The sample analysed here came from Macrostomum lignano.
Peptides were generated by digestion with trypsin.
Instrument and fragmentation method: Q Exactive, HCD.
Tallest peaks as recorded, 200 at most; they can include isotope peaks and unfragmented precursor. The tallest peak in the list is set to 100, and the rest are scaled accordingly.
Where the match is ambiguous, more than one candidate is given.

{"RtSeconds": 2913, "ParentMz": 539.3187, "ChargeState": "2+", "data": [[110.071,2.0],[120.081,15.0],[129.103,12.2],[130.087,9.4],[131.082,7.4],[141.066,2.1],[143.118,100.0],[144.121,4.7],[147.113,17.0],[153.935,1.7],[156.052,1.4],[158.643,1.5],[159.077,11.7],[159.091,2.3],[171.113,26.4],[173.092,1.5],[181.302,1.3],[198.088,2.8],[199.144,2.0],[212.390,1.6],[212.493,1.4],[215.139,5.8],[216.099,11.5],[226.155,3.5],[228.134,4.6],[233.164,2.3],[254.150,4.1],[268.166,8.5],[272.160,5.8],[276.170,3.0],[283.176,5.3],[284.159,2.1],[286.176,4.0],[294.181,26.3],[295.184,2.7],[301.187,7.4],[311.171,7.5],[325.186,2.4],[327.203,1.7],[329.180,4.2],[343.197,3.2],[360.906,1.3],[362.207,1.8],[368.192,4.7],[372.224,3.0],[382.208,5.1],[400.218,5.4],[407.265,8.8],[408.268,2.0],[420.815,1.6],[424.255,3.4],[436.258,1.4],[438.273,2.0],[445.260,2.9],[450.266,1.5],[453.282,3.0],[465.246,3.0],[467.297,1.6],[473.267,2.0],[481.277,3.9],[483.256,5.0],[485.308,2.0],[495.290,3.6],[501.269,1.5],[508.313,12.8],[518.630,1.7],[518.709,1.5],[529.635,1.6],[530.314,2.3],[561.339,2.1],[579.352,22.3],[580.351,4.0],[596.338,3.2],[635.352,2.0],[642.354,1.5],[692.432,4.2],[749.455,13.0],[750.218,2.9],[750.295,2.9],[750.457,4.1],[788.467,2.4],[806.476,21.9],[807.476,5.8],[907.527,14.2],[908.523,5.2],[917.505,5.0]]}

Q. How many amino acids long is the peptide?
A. 11 residues long.

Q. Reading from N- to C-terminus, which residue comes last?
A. The residue is lysine (K).

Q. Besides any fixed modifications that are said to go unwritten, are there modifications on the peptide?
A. No, none to report.

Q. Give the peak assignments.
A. 143.118 -> a2, 171.113 -> b2, 294.181 -> y2, 579.352 -> y5, 806.476 -> y8, 147.113 -> y1, 120.081 -> imm F, 907.527 -> y9, 749.455 -> y7, 508.313 -> y4, 129.103 -> y1-H2O, 159.077 -> int(TG), 216.099 -> int(TGG), 130.087 -> y1-NH3, 407.265 -> y3, 268.166 -> int(IAT-H2O), 311.171 -> b4-H2O, 131.082 -> int(TG-CO), 301.187 -> a4, 215.139 -> int(LT), 272.160 -> b3, 807.476 -> y8 M+1, 908.523 -> y9 M+1, 144.121 -> a2 M+1, 368.192 -> b5-H2O, 228.134 -> int(GGI), 692.432 -> y6, 329.180 -> b4, 254.150 -> b3-H2O, 750.457 -> y7 M+1, 580.351 -> y5 M+1, 286.176 -> int(IAT), 481.277 -> b6-H2O, 343.197 -> int(GIAT), 276.170 -> y2-H2O, 445.260 -> y9-H2O 2+, 198.088 -> int(TGG-H2O), 295.184 -> y2 M+1, 788.467 -> y8-H2O, 530.314 -> parent-H2O 2+, 141.066 -> int(TG-H2O), 561.339 -> y5-H2O, 408.268 -> y3 M+1, 362.207 -> int(TLF), 173.092 -> int(AT)

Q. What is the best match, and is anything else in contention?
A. GLTGGIATLFK
How sure: 0.99

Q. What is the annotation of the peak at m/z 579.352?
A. The peak at m/z 579.352 comes from y5, that is, the last 5 residues (ATLFK), charge 1+.

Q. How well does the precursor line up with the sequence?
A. We calculate m/z 539.3188, so the error is -0.1 ppm.

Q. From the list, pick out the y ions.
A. y1, y2, y3, y4, y5, y6, y7, y8 and y9.